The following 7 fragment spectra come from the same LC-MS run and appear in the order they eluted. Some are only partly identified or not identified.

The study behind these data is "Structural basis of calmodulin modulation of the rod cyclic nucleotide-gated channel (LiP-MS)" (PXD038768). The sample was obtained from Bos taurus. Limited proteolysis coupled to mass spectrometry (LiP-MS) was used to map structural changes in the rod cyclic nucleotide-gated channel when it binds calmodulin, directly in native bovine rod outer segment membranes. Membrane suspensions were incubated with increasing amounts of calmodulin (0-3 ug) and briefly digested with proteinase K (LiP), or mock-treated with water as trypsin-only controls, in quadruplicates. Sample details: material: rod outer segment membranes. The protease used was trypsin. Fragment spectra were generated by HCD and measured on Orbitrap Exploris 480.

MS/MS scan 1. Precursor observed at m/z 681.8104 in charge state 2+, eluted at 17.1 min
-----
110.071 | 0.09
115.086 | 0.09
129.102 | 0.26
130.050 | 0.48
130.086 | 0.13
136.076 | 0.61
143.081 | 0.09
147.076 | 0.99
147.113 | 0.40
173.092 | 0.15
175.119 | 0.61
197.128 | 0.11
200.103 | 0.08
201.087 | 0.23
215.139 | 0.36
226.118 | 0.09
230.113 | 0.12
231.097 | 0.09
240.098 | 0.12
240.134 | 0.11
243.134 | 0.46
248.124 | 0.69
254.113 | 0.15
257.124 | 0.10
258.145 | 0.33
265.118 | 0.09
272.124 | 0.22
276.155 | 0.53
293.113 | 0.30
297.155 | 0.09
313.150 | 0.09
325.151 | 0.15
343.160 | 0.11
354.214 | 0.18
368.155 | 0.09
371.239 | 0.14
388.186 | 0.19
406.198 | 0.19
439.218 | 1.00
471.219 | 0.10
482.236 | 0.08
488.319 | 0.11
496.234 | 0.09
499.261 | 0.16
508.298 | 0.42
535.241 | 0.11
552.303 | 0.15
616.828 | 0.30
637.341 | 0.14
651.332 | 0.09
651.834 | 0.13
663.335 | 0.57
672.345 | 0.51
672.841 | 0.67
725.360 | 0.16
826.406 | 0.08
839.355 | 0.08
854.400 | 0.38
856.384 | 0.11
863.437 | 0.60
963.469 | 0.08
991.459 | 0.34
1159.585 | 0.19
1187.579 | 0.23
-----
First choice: EAAAQQQESATTQ
Match probability: 99%
Other contenders: none
PTMs: none | Explained intensity: 23% | Order not fixed by the main ion series: E1-A2, Q6-E8, S9-T11
Annotation:
-----
110.071 | 0.09 unknown
115.086 | 0.09 unknown
129.102 | 0.26 unknown
130.050 | 0.48 y1-NH3
130.086 | 0.13 unknown
136.076 | 0.61 unknown
143.081 | 0.09 unknown
147.076 | 0.99 y1
147.113 | 0.40 unknown
173.092 | 0.15 a2
175.119 | 0.61 unknown
197.128 | 0.11 unknown
200.103 | 0.08 unknown
201.087 | 0.23 b2
215.139 | 0.36 unknown
226.118 | 0.09 unknown
230.113 | 0.12 y2-H2O
231.097 | 0.09 y2-NH3
240.098 | 0.12 unknown
240.134 | 0.11 unknown
243.134 | 0.46 unknown
248.124 | 0.69 y2
254.113 | 0.15 b3-H2O
257.124 | 0.10 unknown
258.145 | 0.33 unknown
265.118 | 0.09 unknown
272.124 | 0.22 b3
276.155 | 0.53 unknown
293.113 | 0.30 unknown
297.155 | 0.09 unknown
313.150 | 0.09 unknown
325.151 | 0.15 b4-H2O
343.160 | 0.11 b4
354.214 | 0.18 unknown
368.155 | 0.09 unknown
371.239 | 0.14 unknown
388.186 | 0.19 unknown
406.198 | 0.19 unknown
439.218 | 1.00 unknown
471.219 | 0.10 b5
482.236 | 0.08 unknown
488.319 | 0.11 unknown
496.234 | 0.09 unknown
499.261 | 0.16 unknown
508.298 | 0.42 unknown
535.241 | 0.11 unknown
552.303 | 0.15 unknown
616.828 | 0.30 unknown
637.341 | 0.14 unknown
651.332 | 0.09 unknown
651.834 | 0.13 unknown
663.335 | 0.57 unknown
672.345 | 0.51 unknown
672.841 | 0.67 unknown
725.360 | 0.16 unknown
826.406 | 0.08 unknown
839.355 | 0.08 b8-NH3
854.400 | 0.38 unknown
856.384 | 0.11 b8
863.437 | 0.60 unknown
963.469 | 0.08 unknown
991.459 | 0.34 unknown
1159.585 | 0.19 unknown
1187.579 | 0.23 unknown
-----

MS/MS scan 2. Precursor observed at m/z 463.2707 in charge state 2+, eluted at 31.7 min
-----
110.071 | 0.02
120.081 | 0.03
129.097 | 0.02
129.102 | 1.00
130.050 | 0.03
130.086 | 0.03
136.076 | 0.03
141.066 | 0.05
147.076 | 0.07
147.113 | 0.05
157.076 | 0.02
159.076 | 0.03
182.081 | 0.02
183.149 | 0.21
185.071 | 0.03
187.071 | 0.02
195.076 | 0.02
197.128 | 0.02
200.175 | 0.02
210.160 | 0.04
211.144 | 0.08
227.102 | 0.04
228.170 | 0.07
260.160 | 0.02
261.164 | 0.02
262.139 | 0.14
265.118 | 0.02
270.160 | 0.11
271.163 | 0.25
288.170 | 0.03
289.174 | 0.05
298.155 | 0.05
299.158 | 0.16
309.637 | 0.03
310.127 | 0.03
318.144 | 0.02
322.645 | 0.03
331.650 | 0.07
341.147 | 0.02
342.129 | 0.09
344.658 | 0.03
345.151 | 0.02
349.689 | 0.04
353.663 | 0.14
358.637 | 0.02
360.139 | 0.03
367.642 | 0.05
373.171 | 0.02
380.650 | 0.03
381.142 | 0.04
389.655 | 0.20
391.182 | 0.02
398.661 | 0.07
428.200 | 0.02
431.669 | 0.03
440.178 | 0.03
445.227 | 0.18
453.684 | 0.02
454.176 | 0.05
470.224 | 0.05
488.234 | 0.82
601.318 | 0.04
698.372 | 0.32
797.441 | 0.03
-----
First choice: KVPIPEDK
Match probability: 99%
Other contenders: none
PTMs: none | Explained intensity: 53% | Order not fixed by the main ion series: none
Annotation:
-----
110.071 | 0.02 unknown
120.081 | 0.03 unknown
129.097 | 0.02 unknown
129.102 | 1.00 y1-H2O
130.050 | 0.03 unknown
130.086 | 0.03 y1-NH3
136.076 | 0.03 unknown
141.066 | 0.05 unknown
147.076 | 0.07 unknown
147.113 | 0.05 y1
157.076 | 0.02 unknown
159.076 | 0.03 unknown
182.081 | 0.02 unknown
183.149 | 0.21 unknown
185.071 | 0.03 unknown
187.071 | 0.02 unknown
195.076 | 0.02 unknown
197.128 | 0.02 unknown
200.175 | 0.02 a2
210.160 | 0.04 b2-H2O
211.144 | 0.08 b2-NH3
227.102 | 0.04 unknown
228.170 | 0.07 b2
260.160 | 0.02 unknown
261.164 | 0.02 unknown
262.139 | 0.14 y2
265.118 | 0.02 unknown
270.160 | 0.11 unknown
271.163 | 0.25 unknown
288.170 | 0.03 unknown
289.174 | 0.05 unknown
298.155 | 0.05 unknown
299.158 | 0.16 unknown
309.637 | 0.03 unknown
310.127 | 0.03 unknown
318.144 | 0.02 unknown
322.645 | 0.03 unknown
331.650 | 0.07 unknown
341.147 | 0.02 unknown
342.129 | 0.09 int PED
344.658 | 0.03 unknown
345.151 | 0.02 unknown
349.689 | 0.04 y6++
353.663 | 0.14 unknown
358.637 | 0.02 unknown
360.139 | 0.03 unknown
367.642 | 0.05 unknown
373.171 | 0.02 y3-H2O
380.650 | 0.03 unknown
381.142 | 0.04 unknown
389.655 | 0.20 unknown
391.182 | 0.02 y3
398.661 | 0.07 unknown
428.200 | 0.02 unknown
431.669 | 0.03 unknown
440.178 | 0.03 unknown
445.227 | 0.18 unknown
453.684 | 0.02 unknown
454.176 | 0.05 unknown
470.224 | 0.05 y4-H2O
488.234 | 0.82 y4
601.318 | 0.04 y5
698.372 | 0.32 y6
797.441 | 0.03 y7
-----

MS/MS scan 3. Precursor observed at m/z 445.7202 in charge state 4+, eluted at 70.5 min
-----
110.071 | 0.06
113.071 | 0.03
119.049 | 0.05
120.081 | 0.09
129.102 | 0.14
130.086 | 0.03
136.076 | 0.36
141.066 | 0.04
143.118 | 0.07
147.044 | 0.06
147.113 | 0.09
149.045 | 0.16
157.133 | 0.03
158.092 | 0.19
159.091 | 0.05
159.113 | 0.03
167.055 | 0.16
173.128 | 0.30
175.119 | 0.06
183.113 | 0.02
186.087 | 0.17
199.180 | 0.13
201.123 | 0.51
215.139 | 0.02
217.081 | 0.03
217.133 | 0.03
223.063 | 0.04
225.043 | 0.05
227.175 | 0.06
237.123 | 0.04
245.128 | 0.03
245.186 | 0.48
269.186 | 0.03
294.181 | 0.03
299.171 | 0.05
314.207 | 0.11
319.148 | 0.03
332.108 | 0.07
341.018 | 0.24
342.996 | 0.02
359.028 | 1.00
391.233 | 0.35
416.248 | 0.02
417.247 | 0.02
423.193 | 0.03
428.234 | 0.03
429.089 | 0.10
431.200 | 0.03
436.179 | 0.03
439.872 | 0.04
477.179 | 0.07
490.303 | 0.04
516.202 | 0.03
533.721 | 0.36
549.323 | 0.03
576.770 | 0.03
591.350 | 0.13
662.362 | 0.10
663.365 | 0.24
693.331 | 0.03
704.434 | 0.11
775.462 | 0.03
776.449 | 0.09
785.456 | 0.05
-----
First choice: none found

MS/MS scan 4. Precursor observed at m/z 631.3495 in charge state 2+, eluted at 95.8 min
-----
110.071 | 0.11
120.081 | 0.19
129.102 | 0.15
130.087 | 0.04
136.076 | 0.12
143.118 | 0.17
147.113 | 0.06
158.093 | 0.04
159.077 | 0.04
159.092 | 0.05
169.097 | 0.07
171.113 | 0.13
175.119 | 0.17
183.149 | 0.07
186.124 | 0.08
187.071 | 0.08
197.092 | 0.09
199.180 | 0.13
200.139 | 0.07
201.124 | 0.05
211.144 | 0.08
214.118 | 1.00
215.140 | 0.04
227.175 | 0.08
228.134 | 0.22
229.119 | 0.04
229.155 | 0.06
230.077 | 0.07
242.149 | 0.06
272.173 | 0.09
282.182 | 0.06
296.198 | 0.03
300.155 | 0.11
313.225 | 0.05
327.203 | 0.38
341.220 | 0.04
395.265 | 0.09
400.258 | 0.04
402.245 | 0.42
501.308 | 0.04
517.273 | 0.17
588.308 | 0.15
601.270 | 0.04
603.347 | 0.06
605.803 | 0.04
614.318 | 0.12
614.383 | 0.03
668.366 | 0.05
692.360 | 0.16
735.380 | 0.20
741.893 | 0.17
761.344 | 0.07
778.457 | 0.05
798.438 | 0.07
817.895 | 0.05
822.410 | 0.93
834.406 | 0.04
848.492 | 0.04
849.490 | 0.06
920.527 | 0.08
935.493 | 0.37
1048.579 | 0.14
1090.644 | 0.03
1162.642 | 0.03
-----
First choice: VNLISFAN[+0.9840]NLR
Match probability: 98%
Other contenders: none
PTMs: deamidation on N8 | Explained intensity: 63% | Order not fixed by the main ion series: V1-N2, N9-L10
Annotation:
-----
110.071 | 0.11 unknown
120.081 | 0.19 F immonium
129.102 | 0.15 unknown
130.087 | 0.04 unknown
136.076 | 0.12 unknown
143.118 | 0.17 unknown
147.113 | 0.06 unknown
158.093 | 0.04 y1-NH3
159.077 | 0.04 int AN[+0.9840]-CO
159.092 | 0.05 unknown
169.097 | 0.07 unknown
171.113 | 0.13 unknown
175.119 | 0.17 y1
183.149 | 0.07 unknown
186.124 | 0.08 a2
187.071 | 0.08 int AN[+0.9840]
197.092 | 0.09 b2-NH3
199.180 | 0.13 int LI-CO
200.139 | 0.07 int NL-CO
201.124 | 0.05 int IS
211.144 | 0.08 unknown
214.118 | 1.00 b2
215.140 | 0.04 unknown
227.175 | 0.08 int LI
228.134 | 0.22 int NL
229.119 | 0.04 unknown
229.155 | 0.06 unknown
230.077 | 0.07 int N[+0.9840]N
242.149 | 0.06 unknown
272.173 | 0.09 unknown
282.182 | 0.06 unknown
296.198 | 0.03 unknown
300.155 | 0.11 unknown
313.225 | 0.05 unknown
327.203 | 0.38 b3
341.220 | 0.04 int NLI
395.265 | 0.09 unknown
400.258 | 0.04 unknown
402.245 | 0.42 y3
501.308 | 0.04 unknown
517.273 | 0.17 y4
588.308 | 0.15 y5
601.270 | 0.04 unknown
603.347 | 0.06 unknown
605.803 | 0.04 unknown
614.318 | 0.12 unknown
614.383 | 0.03 unknown
668.366 | 0.05 unknown
692.360 | 0.16 unknown
735.380 | 0.20 y6
741.893 | 0.17 unknown
761.344 | 0.07 unknown
778.457 | 0.05 unknown
798.438 | 0.07 unknown
817.895 | 0.05 unknown
822.410 | 0.93 y7
834.406 | 0.04 unknown
848.492 | 0.04 unknown
849.490 | 0.06 unknown
920.527 | 0.08 unknown
935.493 | 0.37 y8
1048.579 | 0.14 y9
1090.644 | 0.03 unknown
1162.642 | 0.03 unknown
-----

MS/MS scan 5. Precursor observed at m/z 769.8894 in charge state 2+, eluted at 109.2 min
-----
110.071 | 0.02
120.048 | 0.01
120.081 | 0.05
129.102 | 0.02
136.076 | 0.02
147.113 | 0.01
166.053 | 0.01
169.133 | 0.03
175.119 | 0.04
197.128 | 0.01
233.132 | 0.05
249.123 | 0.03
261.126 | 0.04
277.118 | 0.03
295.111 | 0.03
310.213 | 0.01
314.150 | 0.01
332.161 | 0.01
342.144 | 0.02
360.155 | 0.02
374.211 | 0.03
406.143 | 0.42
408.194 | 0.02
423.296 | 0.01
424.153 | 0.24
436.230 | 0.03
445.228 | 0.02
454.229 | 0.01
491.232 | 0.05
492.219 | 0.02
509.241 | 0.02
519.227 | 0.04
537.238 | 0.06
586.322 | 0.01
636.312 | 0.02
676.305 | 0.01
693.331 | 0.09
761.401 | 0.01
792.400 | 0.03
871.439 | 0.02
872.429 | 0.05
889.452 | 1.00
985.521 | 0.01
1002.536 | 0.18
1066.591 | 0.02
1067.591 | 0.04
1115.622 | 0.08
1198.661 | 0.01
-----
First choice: EFM[+15.9949]ILPVGAENFR
Match probability: 99%
Other contenders: none
PTMs: oxidation on M3 | Explained intensity: 90% | Order not fixed by the main ion series: E1-F2, A9-E10, N11-F12
Annotation:
-----
110.071 | 0.02 unknown
120.048 | 0.01 unknown
120.081 | 0.05 F immonium
129.102 | 0.02 unknown
136.076 | 0.02 unknown
147.113 | 0.01 unknown
166.053 | 0.01 unknown
169.133 | 0.03 int PV-CO
175.119 | 0.04 y1
197.128 | 0.01 int PV
233.132 | 0.05 int M[+15.9949]I-CO
249.123 | 0.03 a2
261.126 | 0.04 int M[+15.9949]I
277.118 | 0.03 b2
295.111 | 0.03 int FM[+15.9949]
310.213 | 0.01 int LPV
314.150 | 0.01 unknown
332.161 | 0.01 unknown
342.144 | 0.02 unknown
360.155 | 0.02 b3-CH4SO
374.211 | 0.03 int M[+15.9949]IL
406.143 | 0.42 b3-H2O
408.194 | 0.02 int FM[+15.9949]I
423.296 | 0.01 int ILPV
424.153 | 0.24 b3
436.230 | 0.03 y3
445.228 | 0.02 y8++
454.229 | 0.01 int PVGAE
491.232 | 0.05 unknown
492.219 | 0.02 unknown
509.241 | 0.02 a4
519.227 | 0.04 b4-H2O
537.238 | 0.06 b4
586.322 | 0.01 b5-CH4SO
636.312 | 0.02 y5
676.305 | 0.01 y6-NH3
693.331 | 0.09 y6
761.401 | 0.01 unknown
792.400 | 0.03 y7
871.439 | 0.02 y8-H2O
872.429 | 0.05 y8-NH3
889.452 | 1.00 y8
985.521 | 0.01 unknown
1002.536 | 0.18 y9
1066.591 | 0.02 unknown
1067.591 | 0.04 unknown
1115.622 | 0.08 y10
1198.661 | 0.01 y11-CH4SO
-----

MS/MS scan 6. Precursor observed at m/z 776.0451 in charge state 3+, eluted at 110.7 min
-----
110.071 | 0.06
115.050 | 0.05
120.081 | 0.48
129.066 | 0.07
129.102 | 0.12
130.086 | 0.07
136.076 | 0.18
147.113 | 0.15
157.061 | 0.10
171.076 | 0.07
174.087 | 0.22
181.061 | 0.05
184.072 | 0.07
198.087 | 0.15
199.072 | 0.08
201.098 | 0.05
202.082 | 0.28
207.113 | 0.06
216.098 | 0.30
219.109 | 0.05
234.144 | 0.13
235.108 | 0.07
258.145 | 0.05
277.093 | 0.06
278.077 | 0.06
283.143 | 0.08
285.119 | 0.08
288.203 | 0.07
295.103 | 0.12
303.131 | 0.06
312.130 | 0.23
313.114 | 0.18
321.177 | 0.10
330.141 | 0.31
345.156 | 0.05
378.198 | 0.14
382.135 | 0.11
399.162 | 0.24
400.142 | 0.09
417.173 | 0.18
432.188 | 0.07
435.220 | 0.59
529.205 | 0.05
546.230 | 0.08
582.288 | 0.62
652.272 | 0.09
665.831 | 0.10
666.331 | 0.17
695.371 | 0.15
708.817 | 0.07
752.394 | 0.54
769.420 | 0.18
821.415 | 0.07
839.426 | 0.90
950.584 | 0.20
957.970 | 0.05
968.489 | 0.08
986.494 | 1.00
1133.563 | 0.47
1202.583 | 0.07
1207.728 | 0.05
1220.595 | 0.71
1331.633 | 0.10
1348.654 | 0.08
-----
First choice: GNLGDTVELPC[+57.0215]HLLPSAPEIR, carrying a calcium ion in place of two protons (+37.947 Da) at an undetermined site
Match probability: 30%
Other contenders: another sequence or form, 70%
Annotation:
-----
110.071 | 0.06 H immonium
115.050 | 0.05 unknown
120.081 | 0.48 unknown
129.066 | 0.07 unknown
129.102 | 0.12 unknown
130.086 | 0.07 unknown
136.076 | 0.18 unknown
147.113 | 0.15 unknown
157.061 | 0.10 unknown
171.076 | 0.07 unknown
174.087 | 0.22 unknown
181.061 | 0.05 unknown
184.072 | 0.07 unknown
198.087 | 0.15 unknown
199.072 | 0.08 unknown
201.098 | 0.05 unknown
202.082 | 0.28 unknown
207.113 | 0.06 unknown
216.098 | 0.30 unknown
219.109 | 0.05 unknown
234.144 | 0.13 unknown
235.108 | 0.07 unknown
258.145 | 0.05 unknown
277.093 | 0.06 unknown
278.077 | 0.06 unknown
283.143 | 0.08 unknown
285.119 | 0.08 unknown
288.203 | 0.07 y2
295.103 | 0.12 unknown
303.131 | 0.06 unknown
312.130 | 0.23 unknown
313.114 | 0.18 unknown
321.177 | 0.10 unknown
330.141 | 0.31 unknown
345.156 | 0.05 unknown
378.198 | 0.14 unknown
382.135 | 0.11 unknown
399.162 | 0.24 unknown
400.142 | 0.09 unknown
417.173 | 0.18 unknown
432.188 | 0.07 unknown
435.220 | 0.59 unknown
529.205 | 0.05 unknown
546.230 | 0.08 unknown
582.288 | 0.62 unknown
652.272 | 0.09 unknown
665.831 | 0.10 unknown
666.331 | 0.17 unknown
695.371 | 0.15 y12++
708.817 | 0.07 unknown
752.394 | 0.54 y7-NH3
769.420 | 0.18 y7
821.415 | 0.07 unknown
839.426 | 0.90 unknown
950.584 | 0.20 unknown
957.970 | 0.05 unknown
968.489 | 0.08 unknown
986.494 | 1.00 unknown
1133.563 | 0.47 unknown
1202.583 | 0.07 unknown
1207.728 | 0.05 unknown
1220.595 | 0.71 unknown
1331.633 | 0.10 unknown
1348.654 | 0.08 unknown
-----

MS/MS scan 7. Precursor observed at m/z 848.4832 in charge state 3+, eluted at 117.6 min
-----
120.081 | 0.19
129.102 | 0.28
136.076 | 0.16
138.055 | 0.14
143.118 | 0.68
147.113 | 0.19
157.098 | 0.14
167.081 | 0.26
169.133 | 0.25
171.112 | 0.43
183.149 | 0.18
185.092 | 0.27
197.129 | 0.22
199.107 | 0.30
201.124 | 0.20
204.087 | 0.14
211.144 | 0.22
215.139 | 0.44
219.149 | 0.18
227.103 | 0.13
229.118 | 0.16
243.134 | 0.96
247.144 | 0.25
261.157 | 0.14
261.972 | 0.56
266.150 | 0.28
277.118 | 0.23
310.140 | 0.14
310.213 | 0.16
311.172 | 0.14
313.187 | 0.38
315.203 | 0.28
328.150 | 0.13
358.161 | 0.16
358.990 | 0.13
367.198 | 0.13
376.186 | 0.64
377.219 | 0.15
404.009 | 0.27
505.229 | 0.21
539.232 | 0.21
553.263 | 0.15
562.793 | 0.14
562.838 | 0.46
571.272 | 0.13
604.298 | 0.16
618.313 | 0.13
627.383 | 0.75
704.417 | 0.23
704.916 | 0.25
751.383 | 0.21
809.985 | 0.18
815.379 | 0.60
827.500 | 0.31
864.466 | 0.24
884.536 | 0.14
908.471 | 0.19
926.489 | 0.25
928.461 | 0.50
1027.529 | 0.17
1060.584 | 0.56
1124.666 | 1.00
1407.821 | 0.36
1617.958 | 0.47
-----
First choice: LEISGPETVPLPSVPSISLPSKPAK
Match probability: 90%
Other contenders: none
PTMs: none | Explained intensity: 41% | Order not fixed by the main ion series: L1-E2, I3-V9, P10-L11, P12-V14, P15-I17, S18-L19, P20-K22, P23-A24
Annotation:
-----
120.081 | 0.19 unknown
129.102 | 0.28 y1-H2O
136.076 | 0.16 unknown
138.055 | 0.14 unknown
143.118 | 0.68 unknown
147.113 | 0.19 y1
157.098 | 0.14 unknown
167.081 | 0.26 unknown
169.133 | 0.25 unknown
171.112 | 0.43 unknown
183.149 | 0.18 unknown
185.092 | 0.27 unknown
197.129 | 0.22 unknown
199.107 | 0.30 unknown
201.124 | 0.20 y2-NH3
204.087 | 0.14 unknown
211.144 | 0.22 unknown
215.139 | 0.44 a2
219.149 | 0.18 unknown
227.103 | 0.13 unknown
229.118 | 0.16 unknown
243.134 | 0.96 b2
247.144 | 0.25 unknown
261.157 | 0.14 unknown
261.972 | 0.56 unknown
266.150 | 0.28 unknown
277.118 | 0.23 unknown
310.140 | 0.14 int PET-H2O
310.213 | 0.16 int VPL
311.172 | 0.14 unknown
313.187 | 0.38 int PSK
315.203 | 0.28 y3
328.150 | 0.13 int PET
358.161 | 0.16 unknown
358.990 | 0.13 unknown
367.198 | 0.13 unknown
376.186 | 0.64 unknown
377.219 | 0.15 unknown
404.009 | 0.27 unknown
505.229 | 0.21 unknown
539.232 | 0.21 unknown
553.263 | 0.15 unknown
562.793 | 0.14 unknown
562.838 | 0.46 y11++
571.272 | 0.13 unknown
604.298 | 0.16 unknown
618.313 | 0.13 unknown
627.383 | 0.75 y6
704.417 | 0.23 y14++
704.916 | 0.25 y14++ isotope
751.383 | 0.21 unknown
809.985 | 0.18 unknown
815.379 | 0.60 unknown
827.500 | 0.31 y8
864.466 | 0.24 unknown
884.536 | 0.14 unknown
908.471 | 0.19 b9-H2O
926.489 | 0.25 b9
928.461 | 0.50 unknown
1027.529 | 0.17 unknown
1060.584 | 0.56 unknown
1124.666 | 1.00 y11
1407.821 | 0.36 y14
1617.958 | 0.47 y16
-----